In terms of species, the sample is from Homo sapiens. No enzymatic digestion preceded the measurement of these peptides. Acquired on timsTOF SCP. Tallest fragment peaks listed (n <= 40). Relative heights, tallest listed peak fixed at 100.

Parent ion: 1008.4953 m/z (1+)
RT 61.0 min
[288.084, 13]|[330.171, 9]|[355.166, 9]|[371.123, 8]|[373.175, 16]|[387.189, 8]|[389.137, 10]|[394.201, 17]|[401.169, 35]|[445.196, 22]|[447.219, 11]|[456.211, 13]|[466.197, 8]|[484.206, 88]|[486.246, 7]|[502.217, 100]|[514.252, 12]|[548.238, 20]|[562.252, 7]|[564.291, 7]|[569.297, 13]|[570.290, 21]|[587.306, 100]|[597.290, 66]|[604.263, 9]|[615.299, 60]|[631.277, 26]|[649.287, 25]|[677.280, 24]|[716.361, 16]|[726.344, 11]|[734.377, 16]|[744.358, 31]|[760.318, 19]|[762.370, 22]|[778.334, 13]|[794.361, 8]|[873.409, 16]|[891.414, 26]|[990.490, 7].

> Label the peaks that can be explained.
b(5)	502.22
a(6)	587.31
b(5)-H2O	484.21
b(6)-H2O	597.29
b(6)	615.30
int. IDDG	401.17
b(7)-H2O	744.36
b(8)	891.41
b(4)	445.20
b(7)	762.37
y(3)	394.20
b(8)-H2O	873.41
a(7)	734.38
int. DDG	288.08
int. GIFE	447.22
b(3)	330.17
y(7)	794.36
parent-H2O	990.49

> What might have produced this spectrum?
1) TIDDGIFEV: 99%

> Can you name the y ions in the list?
y3 and y7.